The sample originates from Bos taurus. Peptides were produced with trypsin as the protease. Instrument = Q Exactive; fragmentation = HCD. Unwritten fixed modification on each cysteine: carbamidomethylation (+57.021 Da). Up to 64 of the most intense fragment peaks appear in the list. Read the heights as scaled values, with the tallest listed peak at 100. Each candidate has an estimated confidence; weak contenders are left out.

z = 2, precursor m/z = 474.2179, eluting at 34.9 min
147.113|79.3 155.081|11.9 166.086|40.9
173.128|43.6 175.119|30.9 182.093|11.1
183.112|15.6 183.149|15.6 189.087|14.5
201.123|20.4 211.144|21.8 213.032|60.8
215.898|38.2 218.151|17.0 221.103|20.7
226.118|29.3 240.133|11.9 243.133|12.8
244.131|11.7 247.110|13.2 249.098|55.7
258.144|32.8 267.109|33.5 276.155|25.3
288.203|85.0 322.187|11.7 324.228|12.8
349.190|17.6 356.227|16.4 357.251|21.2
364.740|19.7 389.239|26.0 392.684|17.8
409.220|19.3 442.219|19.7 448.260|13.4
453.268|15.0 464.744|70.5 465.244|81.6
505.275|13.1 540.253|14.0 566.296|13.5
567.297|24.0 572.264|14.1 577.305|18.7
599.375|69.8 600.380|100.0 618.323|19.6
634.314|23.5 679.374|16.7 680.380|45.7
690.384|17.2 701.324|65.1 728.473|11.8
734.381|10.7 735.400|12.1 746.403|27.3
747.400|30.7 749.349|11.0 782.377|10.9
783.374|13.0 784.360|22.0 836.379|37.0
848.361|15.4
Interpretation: VM[Oxidation]ESYFR, 0.90
PTMs: oxidation on M2
Molecular formula: C42H62N10O13S
Theoretical neutral mass: 946.4219 Da
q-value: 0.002
Organism: Bos taurus
Observed mass: 946.421 Da
Order not fixed by the main ion series: E3-Y5
Marked peaks:
  175.119 y1
  322.187 y2
  701.324 y5
  848.361 y6
  247.110 b2
  784.360 y6-64
  183.112 b2-64
  442.219 p-64^2